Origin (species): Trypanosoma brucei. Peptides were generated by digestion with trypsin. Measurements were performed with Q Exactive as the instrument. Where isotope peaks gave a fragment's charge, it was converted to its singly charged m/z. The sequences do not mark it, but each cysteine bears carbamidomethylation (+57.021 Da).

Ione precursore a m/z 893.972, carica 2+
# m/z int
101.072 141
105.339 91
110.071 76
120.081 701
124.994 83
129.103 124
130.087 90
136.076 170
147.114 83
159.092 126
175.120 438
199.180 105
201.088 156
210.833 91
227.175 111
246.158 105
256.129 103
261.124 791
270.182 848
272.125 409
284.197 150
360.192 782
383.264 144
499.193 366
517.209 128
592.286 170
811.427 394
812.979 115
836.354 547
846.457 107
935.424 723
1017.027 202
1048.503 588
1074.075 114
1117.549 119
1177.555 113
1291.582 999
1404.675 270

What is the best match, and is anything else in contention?
VGLLLDQLVDEACSVR
How sure: high
Lower-ranked matches: none close

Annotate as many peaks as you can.
101.072	imm Q
129.103	a2
175.120	y1
199.180	int LL-CO
201.088	int EA
227.175	int LL
270.182	b3
284.197	int GLL
383.264	b4
592.286	y5
836.354	y7
935.424	y8
1048.503	y9
1291.582	y11
1404.675	y12

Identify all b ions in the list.
b3 and b4.

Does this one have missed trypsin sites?
None.